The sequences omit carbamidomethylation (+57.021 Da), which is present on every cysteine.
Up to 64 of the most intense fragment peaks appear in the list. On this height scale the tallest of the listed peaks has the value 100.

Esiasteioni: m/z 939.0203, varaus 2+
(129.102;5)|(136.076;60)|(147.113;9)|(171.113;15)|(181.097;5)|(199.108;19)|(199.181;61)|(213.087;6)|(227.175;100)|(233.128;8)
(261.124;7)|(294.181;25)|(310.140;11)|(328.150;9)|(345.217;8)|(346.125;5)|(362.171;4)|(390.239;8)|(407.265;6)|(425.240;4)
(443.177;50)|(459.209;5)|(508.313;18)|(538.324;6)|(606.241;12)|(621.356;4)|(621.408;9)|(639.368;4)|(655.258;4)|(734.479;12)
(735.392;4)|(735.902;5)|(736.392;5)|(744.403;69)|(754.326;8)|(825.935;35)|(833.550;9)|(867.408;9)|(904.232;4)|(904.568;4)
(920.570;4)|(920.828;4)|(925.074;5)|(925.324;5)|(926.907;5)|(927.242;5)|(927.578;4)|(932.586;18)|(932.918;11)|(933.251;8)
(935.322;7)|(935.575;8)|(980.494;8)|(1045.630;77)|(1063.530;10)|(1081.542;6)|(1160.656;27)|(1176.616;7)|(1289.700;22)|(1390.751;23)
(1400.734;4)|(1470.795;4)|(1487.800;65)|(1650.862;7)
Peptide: ILYPTEDPDVLLTIFK
Match probability: 0.99
Modified residues: none
Formula: C90H141N17O26
From protein: Phosphoribosylaminoimidazole-succinocarboxamide synthase (purC, P73471)
Protein positions: 27-42
Observed mass: 1876.026 Da
Order taken from the database: P8-D9
Explained peaks: 129.102 y1-H2O; 136.076 Y immonium; 147.113 y1; 171.113 internal-PT-CO; 181.097 internal-PT-H2O; 199.108 internal-PT; 199.181 a2; 213.087 internal-DP; 227.175 b2; 233.128 internal-YP-CO; 261.124 internal-YP; 294.181 y2; 310.140 internal-PTE-H2O; 328.150 internal-PTE; 346.125 internal-TED; 362.171 internal-YPT; 390.239 b3; 407.265 y3; 425.240 internal-PDVL; 443.177 internal-PTED; 508.313 y4; 538.324 internal-PDVLL; 639.368 internal-PDVLLT; 655.258 internal-PTEDPD; 734.479 y6; 735.392 y13-H2O++; 744.403 y13++; 825.935 y14++; 833.550 y7; 1045.630 y9; 1160.656 y10; 1289.700 y11; 1390.751 y12; 1487.800 y13; 1650.862 y14

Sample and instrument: The sample was prepared from Synechocystis sp. PCC 6803 substr. GT-I. Sample details: strain: PCC 6803 substrain GT-I; material: cells; medium: BG-11; setting: turbidostat photobioreactor, artificial day-night light regime, 7% CO2. Proteins were subjected to digestion with trypsin. Measured on Q Exactive HF (HCD).